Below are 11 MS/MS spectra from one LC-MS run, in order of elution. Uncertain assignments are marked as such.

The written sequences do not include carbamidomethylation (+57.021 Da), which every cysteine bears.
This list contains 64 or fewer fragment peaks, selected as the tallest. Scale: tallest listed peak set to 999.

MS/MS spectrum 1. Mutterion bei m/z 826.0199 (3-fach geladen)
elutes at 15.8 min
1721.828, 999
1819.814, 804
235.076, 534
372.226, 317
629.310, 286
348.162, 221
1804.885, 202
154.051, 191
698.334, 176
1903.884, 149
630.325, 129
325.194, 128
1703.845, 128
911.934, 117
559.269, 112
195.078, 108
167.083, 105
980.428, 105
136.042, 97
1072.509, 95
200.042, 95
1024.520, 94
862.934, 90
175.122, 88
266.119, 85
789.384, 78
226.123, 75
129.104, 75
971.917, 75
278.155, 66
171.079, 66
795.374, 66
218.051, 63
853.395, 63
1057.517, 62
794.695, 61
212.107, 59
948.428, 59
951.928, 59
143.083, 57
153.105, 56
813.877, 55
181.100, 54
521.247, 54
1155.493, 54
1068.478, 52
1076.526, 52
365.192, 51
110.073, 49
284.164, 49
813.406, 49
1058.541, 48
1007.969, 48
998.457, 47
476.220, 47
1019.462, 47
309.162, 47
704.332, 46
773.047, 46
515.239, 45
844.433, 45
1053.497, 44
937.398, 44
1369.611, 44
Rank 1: SM(ox)LQT(ph)PPDQNLSGSKS(ph)PCPQK (leaning); or SM(ox)LQT(ph)PPDQNLSGS(ph)KSPCPQK (doubtful); or SM(ox)LQT(ph)PPDQNLS(ph)GSKSPCPQK (doubtful)
Localization is not certain.
Organism: Mus musculus
Peak assignments (first sequence): 1721.828 = y16-H3PO4, 1819.814 = y16, 235.076 = b2, 372.226 = y3, 629.310 = y5, 348.162 = b3, 698.334 = y6-H3PO4, 1072.509 = y19-H3PO4++, 129.104 = y1-H2O, 1057.517 = y10-H3PO4, 951.928 = y17-H3PO4++, 1155.493 = y10, 284.164 = b3-CH4SO, 476.220 = b4

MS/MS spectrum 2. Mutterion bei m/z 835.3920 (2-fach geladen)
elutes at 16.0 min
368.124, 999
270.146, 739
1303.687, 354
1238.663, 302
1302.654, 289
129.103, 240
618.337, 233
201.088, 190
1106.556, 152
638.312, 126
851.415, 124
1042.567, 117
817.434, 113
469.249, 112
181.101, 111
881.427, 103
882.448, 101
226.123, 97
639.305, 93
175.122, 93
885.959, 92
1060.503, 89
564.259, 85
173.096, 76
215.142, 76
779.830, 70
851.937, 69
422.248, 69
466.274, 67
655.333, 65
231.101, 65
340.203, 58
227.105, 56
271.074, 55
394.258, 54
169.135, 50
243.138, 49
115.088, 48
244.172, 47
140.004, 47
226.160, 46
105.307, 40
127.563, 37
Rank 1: GGKPEPPAM(ox)PQPVPT(ph)A (fairly confident)
Mods: oxidation on M9 and phosphorylation on T15
Elemental formula: C70H113N18O25PS
Bond coverage: 6 of 15
Organism: Mus musculus
Stretches of unproven order: G1-P4, P6-M9, P10-Q11, P12-V13, T15-A16
Peak assignments: 368.124 = y3, 270.146 = y3-H3PO4, 1238.663 = b13-CH4SO, 1302.654 = b13, 1106.556 = b11, 817.434 = b9-CH4SO, 469.249 = b5, 881.427 = b9, 226.123 = b3-NH3, 173.096 = y2-H3PO4, 466.274 = y5-H3PO4, 340.203 = b4, 227.105 = int PE, 271.074 = y2

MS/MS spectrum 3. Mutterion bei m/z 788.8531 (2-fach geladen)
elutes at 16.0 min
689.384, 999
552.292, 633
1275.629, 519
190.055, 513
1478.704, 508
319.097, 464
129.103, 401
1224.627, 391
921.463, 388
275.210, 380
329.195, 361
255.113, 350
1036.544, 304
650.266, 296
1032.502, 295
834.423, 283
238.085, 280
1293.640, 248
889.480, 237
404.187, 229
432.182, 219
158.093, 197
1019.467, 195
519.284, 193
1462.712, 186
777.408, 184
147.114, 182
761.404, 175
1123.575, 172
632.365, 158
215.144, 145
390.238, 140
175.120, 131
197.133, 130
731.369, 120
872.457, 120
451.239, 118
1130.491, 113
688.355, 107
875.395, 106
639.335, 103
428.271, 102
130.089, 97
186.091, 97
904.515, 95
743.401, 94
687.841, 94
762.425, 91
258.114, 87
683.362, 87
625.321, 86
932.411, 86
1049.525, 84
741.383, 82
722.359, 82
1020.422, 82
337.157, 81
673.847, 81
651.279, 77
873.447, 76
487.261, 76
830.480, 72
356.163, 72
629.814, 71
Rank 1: NAS(ph)TSFQELEDKK (fairly confident)
Mods: phosphorylation on S3
Elemental formula: C63H102N17O28P
Bond coverage: 11 of 12
Organism: Mus musculus
Stretches of unproven order: N1-A2
Peak assignments: 129.103 = y1-H2O, 1224.627 = y10, 275.210 = y2, 255.113 = b3-H3PO4, 1036.544 = y8, 1293.640 = y11-H3PO4, 889.480 = y7, 158.093 = a2, 519.284 = y4, 147.114 = y1, 761.404 = y6, 1123.575 = y9, 632.365 = y5, 390.238 = y3, 130.089 = y1-NH3, 186.091 = b2, 743.401 = y6-H2O, 356.163 = b4-H3PO4

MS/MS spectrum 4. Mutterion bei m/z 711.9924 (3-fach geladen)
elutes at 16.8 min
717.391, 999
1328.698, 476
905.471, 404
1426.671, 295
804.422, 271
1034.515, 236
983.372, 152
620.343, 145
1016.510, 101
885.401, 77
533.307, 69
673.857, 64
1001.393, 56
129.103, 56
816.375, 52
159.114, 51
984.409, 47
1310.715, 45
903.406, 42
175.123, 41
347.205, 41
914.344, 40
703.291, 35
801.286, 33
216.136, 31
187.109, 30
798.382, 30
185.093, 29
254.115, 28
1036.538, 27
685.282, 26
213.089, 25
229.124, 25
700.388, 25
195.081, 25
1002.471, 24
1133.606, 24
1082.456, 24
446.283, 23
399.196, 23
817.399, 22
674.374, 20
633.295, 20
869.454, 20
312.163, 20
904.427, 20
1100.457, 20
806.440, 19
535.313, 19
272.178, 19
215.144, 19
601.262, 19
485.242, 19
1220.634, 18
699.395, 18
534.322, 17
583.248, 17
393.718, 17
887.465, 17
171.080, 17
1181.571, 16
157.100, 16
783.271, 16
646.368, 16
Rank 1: SKSDS(ph)DTLSVETSPSSVATR (tentative); or SKS(ph)DSDTLSVETSPSSVATR (doubtful); or SKSDSDT(ph)LSVETSPSSVATR (doubtful)
Localization is not certain.
Organism: Mus musculus
Peak assignments (first sequence): 717.391 = y7, 905.471 = y9, 804.422 = y8, 1034.515 = y10, 983.372 = b9-H2O, 620.343 = y6, 1016.510 = y10-H2O, 533.307 = y5, 1001.393 = b9, 816.375 = b8-H3PO4, 159.114 = int SV-CO, 903.406 = b9-H3PO4, 347.205 = y3, 914.344 = b8, 703.291 = b7-H3PO4, 216.136 = b2, 187.109 = int SV, 185.093 = int SP, 1002.471 = b10-H3PO4, 1082.456 = b10-H2O, 1100.457 = b10, 1220.634 = y12, 887.465 = y9-H2O, 157.100 = int SP-CO

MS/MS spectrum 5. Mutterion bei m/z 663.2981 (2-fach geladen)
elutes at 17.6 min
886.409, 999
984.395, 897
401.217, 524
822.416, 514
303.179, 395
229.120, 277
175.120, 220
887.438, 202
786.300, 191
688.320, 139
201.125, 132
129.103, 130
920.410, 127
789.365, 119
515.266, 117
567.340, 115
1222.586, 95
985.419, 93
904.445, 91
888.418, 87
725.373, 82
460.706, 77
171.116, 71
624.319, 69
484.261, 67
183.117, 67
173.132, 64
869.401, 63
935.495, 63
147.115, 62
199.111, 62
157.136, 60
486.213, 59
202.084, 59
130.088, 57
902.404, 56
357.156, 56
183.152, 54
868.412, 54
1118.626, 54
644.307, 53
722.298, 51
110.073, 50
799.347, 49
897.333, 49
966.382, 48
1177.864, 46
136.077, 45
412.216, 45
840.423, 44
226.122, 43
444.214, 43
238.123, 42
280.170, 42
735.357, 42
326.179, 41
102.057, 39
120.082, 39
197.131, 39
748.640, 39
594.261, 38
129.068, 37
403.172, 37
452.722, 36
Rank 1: LDIPTGM(ox)T(ph)PER (confident)
Mods: oxidation on M7 and phosphorylation on T8
Elemental formula: C52H89N14O22PS
Bond coverage: 4 of 10
Organism: Mus musculus
Stretches of unproven order: L1-D2, P4-T8, P9-E10
Peak assignments: 886.409 = y8-H3PO4, 984.395 = y8, 401.217 = y3, 229.120 = b2, 175.120 = y1, 688.320 = y6-H3PO4, 201.125 = a2, 789.365 = y7-H3PO4, 171.116 = int PT-CO, 199.111 = int PT, 966.382 = y8-H2O, 102.057 = imm(E)

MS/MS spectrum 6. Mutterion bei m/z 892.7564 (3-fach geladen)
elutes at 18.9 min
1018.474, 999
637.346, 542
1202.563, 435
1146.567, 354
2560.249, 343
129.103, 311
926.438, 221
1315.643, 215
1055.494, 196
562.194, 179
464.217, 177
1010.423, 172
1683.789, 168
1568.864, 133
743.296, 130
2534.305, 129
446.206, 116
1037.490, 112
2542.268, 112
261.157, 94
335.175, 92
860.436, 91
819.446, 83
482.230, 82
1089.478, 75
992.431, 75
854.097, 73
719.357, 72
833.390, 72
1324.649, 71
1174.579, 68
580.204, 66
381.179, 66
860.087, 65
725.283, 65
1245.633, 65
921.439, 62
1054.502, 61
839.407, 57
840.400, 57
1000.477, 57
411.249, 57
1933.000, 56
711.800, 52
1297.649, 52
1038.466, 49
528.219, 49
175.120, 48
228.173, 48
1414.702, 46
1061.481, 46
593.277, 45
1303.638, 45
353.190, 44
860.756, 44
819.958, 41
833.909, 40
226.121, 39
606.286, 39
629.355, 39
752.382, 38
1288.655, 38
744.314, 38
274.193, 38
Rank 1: TSSDHTNPTS(ph)PLLVKPSDLSEENK (fairly confident)
Mods: phosphorylation on S10
Elemental formula: C109H179N30O46P
Bond coverage: 7 of 23
Organism: Mus musculus
Stretches of unproven order: T1-N7, P8-S10, P11-L13, P16-D18, L19-E22, N23-K24
Peak assignments: 1018.474 = y9, 1146.567 = y10, 129.103 = y1-H2O, 1010.423 = b10-H3PO4, 1568.864 = y14, 743.296 = b7, 261.157 = y2, 819.446 = y15-H3PO4++, 719.357 = y6, 860.087 = precursor-H3PO4+++, 725.283 = b7-H2O, 1245.633 = y11, 1000.477 = y9-H2O

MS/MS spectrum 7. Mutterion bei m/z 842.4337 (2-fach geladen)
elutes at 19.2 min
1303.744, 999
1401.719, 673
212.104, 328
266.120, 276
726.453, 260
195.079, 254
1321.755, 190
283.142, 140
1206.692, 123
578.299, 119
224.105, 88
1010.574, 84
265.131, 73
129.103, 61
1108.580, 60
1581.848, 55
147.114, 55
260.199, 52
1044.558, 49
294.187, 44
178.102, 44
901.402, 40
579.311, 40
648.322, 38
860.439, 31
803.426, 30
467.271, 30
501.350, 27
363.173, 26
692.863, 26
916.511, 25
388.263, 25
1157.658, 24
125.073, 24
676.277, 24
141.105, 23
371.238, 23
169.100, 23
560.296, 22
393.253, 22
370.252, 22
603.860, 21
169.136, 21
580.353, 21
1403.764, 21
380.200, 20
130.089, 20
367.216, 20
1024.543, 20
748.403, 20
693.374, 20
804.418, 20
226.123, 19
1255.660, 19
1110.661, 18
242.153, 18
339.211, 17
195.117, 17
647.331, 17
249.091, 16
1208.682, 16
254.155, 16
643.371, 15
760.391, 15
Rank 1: NPAPPVGSAS(ph)PQLQIK (leaning); or NPAPPVGS(ph)ASPQLQIK (doubtful)
Localization is not certain.
Organism: Mus musculus
Peak assignments (first sequence): 1303.744 = y13-H3PO4, 1401.719 = y13, 212.104 = b2, 726.453 = y6, 195.079 = b2-NH3, 283.142 = b3, 1206.692 = y12-H3PO4, 1010.574 = y10-H3PO4, 265.131 = b3-H2O, 129.103 = y1-H2O, 147.114 = y1, 260.199 = y2, 860.439 = b10-H3PO4, 501.350 = y4, 363.173 = b4-NH3, 388.263 = y3, 141.105 = int PA-CO, 371.238 = y3-NH3, 169.100 = int PA, 580.353 = int PQLQI, 380.200 = b4, 130.089 = y1-NH3, 242.153 = int QL

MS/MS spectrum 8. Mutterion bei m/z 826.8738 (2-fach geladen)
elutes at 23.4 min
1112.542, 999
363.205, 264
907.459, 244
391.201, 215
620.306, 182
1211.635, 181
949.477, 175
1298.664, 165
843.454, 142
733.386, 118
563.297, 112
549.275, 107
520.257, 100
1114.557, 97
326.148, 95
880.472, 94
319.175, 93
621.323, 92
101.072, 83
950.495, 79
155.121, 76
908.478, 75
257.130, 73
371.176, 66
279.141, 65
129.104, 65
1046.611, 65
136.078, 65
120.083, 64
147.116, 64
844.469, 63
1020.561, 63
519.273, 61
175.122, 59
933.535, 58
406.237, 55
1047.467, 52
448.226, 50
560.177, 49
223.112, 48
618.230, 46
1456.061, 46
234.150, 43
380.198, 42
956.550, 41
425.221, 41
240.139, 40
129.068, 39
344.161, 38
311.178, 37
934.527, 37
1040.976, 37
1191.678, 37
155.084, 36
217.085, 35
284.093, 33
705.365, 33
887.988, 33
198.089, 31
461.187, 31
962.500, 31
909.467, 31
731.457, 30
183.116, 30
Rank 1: AGQSVYS(ph)FLATEGSR (confident)
Mods: phosphorylation on S7
Elemental formula: C68H106N19O27P
Bond coverage: 11 of 14
Organism: Mus musculus
Stretches of unproven order: A1-G2, V5-Y6, G13-S14
Peak assignments: 1112.542 = y10-H3PO4, 620.306 = y6, 1211.635 = y11-H3PO4, 949.477 = y9-H3PO4, 1298.664 = y12-H3PO4, 733.386 = y7, 549.275 = y5, 326.148 = b4-H2O, 880.472 = y8, 319.175 = y3, 101.072 = a2, 257.130 = b3, 136.078 = imm(Y), 120.083 = imm(F), 175.122 = y1, 1047.467 = y9, 448.226 = y4, 425.221 = b5-H2O, 129.068 = b2, 344.161 = b4

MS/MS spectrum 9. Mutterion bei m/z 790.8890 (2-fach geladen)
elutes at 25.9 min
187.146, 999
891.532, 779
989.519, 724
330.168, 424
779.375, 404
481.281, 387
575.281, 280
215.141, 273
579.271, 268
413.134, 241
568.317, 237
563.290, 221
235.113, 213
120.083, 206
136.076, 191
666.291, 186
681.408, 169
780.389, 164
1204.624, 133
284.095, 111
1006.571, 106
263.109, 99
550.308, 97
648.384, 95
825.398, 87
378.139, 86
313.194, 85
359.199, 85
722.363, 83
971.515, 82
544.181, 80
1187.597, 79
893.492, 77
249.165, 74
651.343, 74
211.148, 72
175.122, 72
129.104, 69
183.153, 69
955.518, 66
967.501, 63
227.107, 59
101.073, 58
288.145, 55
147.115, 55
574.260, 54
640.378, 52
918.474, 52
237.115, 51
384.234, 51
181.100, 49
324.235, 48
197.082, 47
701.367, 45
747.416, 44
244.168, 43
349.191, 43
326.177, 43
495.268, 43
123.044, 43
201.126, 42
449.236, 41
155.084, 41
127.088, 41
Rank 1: TLDFDPLLSPAS(ph)PK (confident)
Mods: phosphorylation on S12
Elemental formula: C69H110N15O25P
Bond coverage: 7 of 13
Organism: Mus musculus
Stretches of unproven order: T1-L2, F4-D5, P6-L7, S9-S12
Peak assignments: 187.146 = a2, 891.532 = y9-H3PO4, 989.519 = y9, 330.168 = b3, 779.375 = y7, 481.281 = y5-H3PO4, 215.141 = b2, 568.317 = y6-H3PO4, 120.083 = imm(F), 666.291 = y6, 1006.571 = y10-H3PO4, 971.515 = y9-H2O, 129.104 = y1-H2O, 147.115 = y1, 574.260 = b5-H2O, 244.168 = y2, 201.126 = int LS

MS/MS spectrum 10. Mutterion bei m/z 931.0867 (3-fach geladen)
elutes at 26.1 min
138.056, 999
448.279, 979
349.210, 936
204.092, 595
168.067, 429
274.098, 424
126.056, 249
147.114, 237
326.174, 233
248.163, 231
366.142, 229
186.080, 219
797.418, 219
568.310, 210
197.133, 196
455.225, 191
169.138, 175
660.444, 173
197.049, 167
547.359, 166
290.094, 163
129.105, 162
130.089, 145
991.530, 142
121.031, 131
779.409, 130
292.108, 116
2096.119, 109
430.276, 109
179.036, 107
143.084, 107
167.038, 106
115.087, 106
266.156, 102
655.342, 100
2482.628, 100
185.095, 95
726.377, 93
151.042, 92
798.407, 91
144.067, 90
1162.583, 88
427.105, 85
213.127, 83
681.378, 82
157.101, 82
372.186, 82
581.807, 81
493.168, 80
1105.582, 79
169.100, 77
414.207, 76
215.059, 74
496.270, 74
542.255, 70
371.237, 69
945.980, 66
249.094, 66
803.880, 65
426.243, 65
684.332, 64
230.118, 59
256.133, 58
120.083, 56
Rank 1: AASPVEELLTM(ox)EDEGNS(ph)DM(ox)LVVTTK (fairly confident)
Mods: oxidation on M11, phosphorylation on S17 and oxidation on M19
Elemental formula: C112H188N27O49PS2
Bond coverage: 11 of 24
Organism: Mus musculus
Stretches of unproven order: P4-V5, L9-M19
Peak assignments: 448.279 = y4, 349.210 = y3, 147.114 = y1, 326.174 = int PVE, 248.163 = y2, 797.418 = b8, 568.310 = int PVEEL, 660.444 = y6, 547.359 = y5, 129.105 = y1-H2O, 130.089 = y1-NH3, 991.530 = y9-H3PO4, 779.409 = b8-H2O, 430.276 = y4-H2O, 143.084 = b2, 115.087 = a2, 1162.583 = y11-H3PO4, 581.807 = y11-H3PO4++, 493.168 = int TM(ox)ED, 1105.582 = y10-H3PO4, 496.270 = y9-H3PO4++, 426.243 = b5, 684.332 = b7, 230.118 = b3, 256.133 = int ASP

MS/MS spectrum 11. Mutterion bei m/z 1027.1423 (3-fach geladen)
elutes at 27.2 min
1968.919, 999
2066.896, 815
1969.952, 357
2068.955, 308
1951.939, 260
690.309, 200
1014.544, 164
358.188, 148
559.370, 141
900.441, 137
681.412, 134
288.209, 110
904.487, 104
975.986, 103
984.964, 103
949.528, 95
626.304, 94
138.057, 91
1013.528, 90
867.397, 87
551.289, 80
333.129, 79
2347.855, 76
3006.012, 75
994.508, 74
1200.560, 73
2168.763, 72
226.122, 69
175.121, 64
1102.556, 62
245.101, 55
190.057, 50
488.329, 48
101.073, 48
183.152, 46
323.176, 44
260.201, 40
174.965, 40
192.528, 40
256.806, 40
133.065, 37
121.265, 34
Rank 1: M(ox)GQPM(ox)LPILPPQLDSNDS(ph)ETEDATVLR (leaning); or M(ox)GQPM(ox)LPILPPQLDS(ph)NDSETEDATVLR (doubtful)
Localization is not certain.
Organism: Mus musculus
Peak assignments (first sequence): 1968.919 = y18-H3PO4, 2066.896 = y18, 690.309 = b6, 559.370 = y5, 900.441 = b8, 681.412 = int PM(ox)LPIL, 288.209 = y2, 904.487 = y8, 984.964 = y18-H3PO4++, 949.528 = b9-CH4SO, 626.304 = b6-CH4SO, 1013.528 = b9, 551.289 = int PPQLD, 333.129 = b3, 994.508 = precursor-H3PO4+++, 226.122 = int QP, 175.121 = y1, 1102.556 = y10-H3PO4, 245.101 = int PM(ox), 488.329 = y4, 101.073 = imm(Q), 323.176 = int PPQ

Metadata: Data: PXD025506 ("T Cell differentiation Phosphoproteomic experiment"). Taxonomy: Mus musculus. Cells lysed in SDS, S-trap digestion with trypsin, C18 desalting, Fe-NTA phosphopeptide enrichment on AssayMAP Bravo; nanoACQUITY C18 100-min gradient, Q Exactive positive mode DDA, PEAKS label-free quantitation. Experimental condition: strain: D10.G4.1 T cell line; material: CD4+ T cells; time: 10 min; medium: RPMI 1640 with 10% fetal bovine serum and IL-2; extract: Fe-NTA phosphopeptide enrichment of tryptic digest. Cleaved with trypsin. The peptides were measured on Q Exactive HF.